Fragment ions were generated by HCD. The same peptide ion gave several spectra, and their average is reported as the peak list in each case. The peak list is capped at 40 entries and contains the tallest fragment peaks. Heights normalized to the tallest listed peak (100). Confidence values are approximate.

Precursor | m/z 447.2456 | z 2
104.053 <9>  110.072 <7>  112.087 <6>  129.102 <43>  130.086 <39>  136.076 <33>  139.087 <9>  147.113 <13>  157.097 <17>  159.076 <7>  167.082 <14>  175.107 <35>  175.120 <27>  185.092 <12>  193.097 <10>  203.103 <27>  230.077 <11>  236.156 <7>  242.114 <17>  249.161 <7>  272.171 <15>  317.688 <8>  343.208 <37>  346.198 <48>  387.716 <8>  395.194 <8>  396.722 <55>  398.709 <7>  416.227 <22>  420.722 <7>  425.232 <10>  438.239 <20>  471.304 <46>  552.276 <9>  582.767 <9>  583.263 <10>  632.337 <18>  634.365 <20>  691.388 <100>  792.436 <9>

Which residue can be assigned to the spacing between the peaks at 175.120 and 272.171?
The spacing comes out at 97.051. That corresponds to proline (P), residue mass 97.053.

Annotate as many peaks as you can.
y1 +R = 175.120; y2 +P = 272.171; y3 +A = 343.208; y4 +K = 471.304; y4 2+ = 236.156; y5 +Y = 634.365; y5 2+ = 317.688; y6 +G = 691.388; y6 2+ = 346.198; y7 +T = 792.436; y7 2+ = 396.722; b2 +TT = 203.103; y7-H2O 2+ = 387.716; b2-H2O = 185.092; b3-H2O = 242.114; a2 = 175.107; p-H2O 2+ = 438.239; TG internal = 159.076; immonium R-NH3 = 112.087; immonium Y = 136.076

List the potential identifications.
1. TTGYKAPR (prob. 99%)

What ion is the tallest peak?
m/z 691.388 corresponds to y6, i.e. the last 6 residues (GYKAPR), charge 1+.

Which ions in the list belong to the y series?
y1, y2, y3, y4, y5, y6 and y7.

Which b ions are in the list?
b2.